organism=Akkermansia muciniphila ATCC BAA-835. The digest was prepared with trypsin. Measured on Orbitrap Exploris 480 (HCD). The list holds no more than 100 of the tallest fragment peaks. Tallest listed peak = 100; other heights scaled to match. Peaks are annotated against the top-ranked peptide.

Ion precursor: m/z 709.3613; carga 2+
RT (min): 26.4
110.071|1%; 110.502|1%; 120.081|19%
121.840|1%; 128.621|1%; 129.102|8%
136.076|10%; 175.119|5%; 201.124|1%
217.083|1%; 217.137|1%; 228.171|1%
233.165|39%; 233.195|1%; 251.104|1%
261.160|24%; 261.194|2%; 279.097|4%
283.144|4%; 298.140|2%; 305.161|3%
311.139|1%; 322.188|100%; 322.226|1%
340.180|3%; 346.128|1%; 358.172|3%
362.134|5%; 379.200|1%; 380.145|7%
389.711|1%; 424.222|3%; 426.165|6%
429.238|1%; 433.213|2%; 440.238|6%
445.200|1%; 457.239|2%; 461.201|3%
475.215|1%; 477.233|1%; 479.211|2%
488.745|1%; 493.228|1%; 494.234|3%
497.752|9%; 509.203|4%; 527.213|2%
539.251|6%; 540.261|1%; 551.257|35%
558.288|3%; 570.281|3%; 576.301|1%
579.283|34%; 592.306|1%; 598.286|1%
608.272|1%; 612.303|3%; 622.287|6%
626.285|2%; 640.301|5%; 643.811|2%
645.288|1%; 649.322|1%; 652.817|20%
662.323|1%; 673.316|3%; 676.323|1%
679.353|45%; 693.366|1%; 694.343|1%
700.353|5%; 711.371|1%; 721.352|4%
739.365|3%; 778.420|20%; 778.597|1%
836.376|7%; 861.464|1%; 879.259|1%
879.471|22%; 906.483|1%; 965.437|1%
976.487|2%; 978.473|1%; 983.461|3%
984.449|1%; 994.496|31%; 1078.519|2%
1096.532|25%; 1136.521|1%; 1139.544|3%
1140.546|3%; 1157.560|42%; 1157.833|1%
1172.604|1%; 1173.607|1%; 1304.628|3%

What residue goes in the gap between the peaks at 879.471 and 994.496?
Gap 115.025: aspartate (D), residue mass 115.027.

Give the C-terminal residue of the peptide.
R, that is, arginine.

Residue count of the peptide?
The peptide has 12 residues.

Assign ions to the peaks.
120.08 F immonium; 136.08 Y immonium; 175.12 y1; 201.12 int. TV; 217.08 int. DT; 228.17 int. VK; 233.17 a2; 251.10 int. YD-CO; 261.16 b2; 279.10 int. YD; 283.14 int. FY-CO; 305.16 y2-NH3; 311.14 int. FY; 322.19 y2; 340.18 y6^2+; 358.17 int. KGGD; 362.13 int. YDT-H2O; 380.15 int. YDT; 389.71 y7^2+; 424.22 b3; 426.17 int. FYD; 440.24 y8^2+; 479.21 int. YDTV; 488.75 y9-H2O^2+; 494.23 y4; 497.75 y9^2+; 527.21 int. FYDT; 539.25 b4; 540.26 b10-NH3^2+; 551.26 y5; 570.28 y10-H2O^2+; 579.28 y10^2+; 612.30 a5; 622.29 b5-H2O; 640.30 b5; 643.81 y11-H2O^2+; 652.82 y11^2+; 662.32 y6-NH3; 679.35 y6; 700.35 precursor-H2O^2+; 711.37 a6; 721.35 b6-H2O; 739.37 b6; 778.42 y7; 861.46 y8-H2O; 879.47 y8; 976.49 y9-H2O; 994.50 y9; 1078.52 b10-H2O; 1096.53 b10; 1139.54 y10-H2O; 1140.55 y10-H2O M+1; 1157.56 y10; 1304.63 y11

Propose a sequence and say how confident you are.
LFYDTVKGGDFR, probability 0.99

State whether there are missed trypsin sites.
1, namely after K7.

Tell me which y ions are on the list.
y1, y2, y4, y5, y6, y7, y8, y9, y10 and y11.